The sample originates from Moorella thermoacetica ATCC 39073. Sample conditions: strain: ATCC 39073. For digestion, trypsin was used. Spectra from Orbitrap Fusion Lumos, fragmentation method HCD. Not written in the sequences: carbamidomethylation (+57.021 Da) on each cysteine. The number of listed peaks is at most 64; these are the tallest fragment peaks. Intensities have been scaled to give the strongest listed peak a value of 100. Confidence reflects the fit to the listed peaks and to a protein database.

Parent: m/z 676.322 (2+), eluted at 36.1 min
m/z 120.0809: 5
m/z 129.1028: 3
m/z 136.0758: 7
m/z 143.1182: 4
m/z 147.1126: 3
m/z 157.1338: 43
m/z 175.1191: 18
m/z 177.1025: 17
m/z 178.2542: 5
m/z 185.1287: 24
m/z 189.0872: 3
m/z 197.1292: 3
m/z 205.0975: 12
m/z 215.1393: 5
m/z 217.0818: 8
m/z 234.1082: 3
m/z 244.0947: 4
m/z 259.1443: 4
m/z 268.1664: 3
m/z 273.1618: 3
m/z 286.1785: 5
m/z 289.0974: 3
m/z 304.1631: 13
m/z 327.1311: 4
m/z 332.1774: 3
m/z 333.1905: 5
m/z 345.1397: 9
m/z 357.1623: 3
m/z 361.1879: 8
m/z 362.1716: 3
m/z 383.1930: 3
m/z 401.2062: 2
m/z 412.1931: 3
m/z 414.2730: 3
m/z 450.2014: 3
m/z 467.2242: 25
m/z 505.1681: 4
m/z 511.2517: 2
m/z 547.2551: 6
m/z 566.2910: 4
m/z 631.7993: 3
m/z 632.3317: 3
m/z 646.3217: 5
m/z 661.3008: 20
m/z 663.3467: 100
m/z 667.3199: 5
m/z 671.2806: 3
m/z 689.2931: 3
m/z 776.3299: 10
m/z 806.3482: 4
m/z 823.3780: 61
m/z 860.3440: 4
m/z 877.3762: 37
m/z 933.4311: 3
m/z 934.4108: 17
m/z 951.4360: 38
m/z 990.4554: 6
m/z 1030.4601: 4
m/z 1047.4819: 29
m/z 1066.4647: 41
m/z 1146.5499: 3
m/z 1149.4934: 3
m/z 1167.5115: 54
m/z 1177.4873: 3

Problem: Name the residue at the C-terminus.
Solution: Arginine, written R.

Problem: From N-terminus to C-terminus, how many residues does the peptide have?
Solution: Its length is 11 residues.

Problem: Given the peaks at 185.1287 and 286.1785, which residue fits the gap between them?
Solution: A difference of 101.0498 is observed; it matches threonine (T), residue mass 101.0477.

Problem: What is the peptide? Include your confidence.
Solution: ALTDQCPVYER (high, 99%)

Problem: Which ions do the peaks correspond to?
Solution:
mz,ion
136.0758,immonium Y
157.1338,a2
175.1191,y1
185.1287,b2
189.0872,int TD-CO
197.1292,int PV
215.1393,int LT
217.0818,int TD
244.0947,int DQ
268.1664,b3-H2O
286.1785,b3
289.0974,int QC
304.1631,y2
327.1311,int TDQ-H2O
332.1774,y5²⁺
345.1397,int TDQ
357.1623,int CPV
383.1930,b4-H2O
401.2062,b4
412.1931,y6²⁺
450.2014,y3-NH3
467.2242,y3
505.1681,int TDQC
511.2517,b5-H2O
566.2910,y4
631.7993,y10-H2O²⁺
646.3217,y5-NH3
663.3467,y5
667.3199,precursor-H2O²⁺
671.2806,b6-H2O
689.2931,b6
806.3482,y6-NH3
823.3780,y6
933.4311,y7-H2O
934.4108,y7-NH3
951.4360,y7
1030.4601,b9-H2O
1066.4647,y8
1149.4934,y9-H2O
1167.5115,y9
Looks chimeric with: GFVGITDNGNNSR [z=2] - b2 205.0975, b4 361.1879, y5 547.2551, y6 661.3008, y7 776.3299, y8 877.3762, y9 990.4554, y10 1047.4819, y11 1146.5499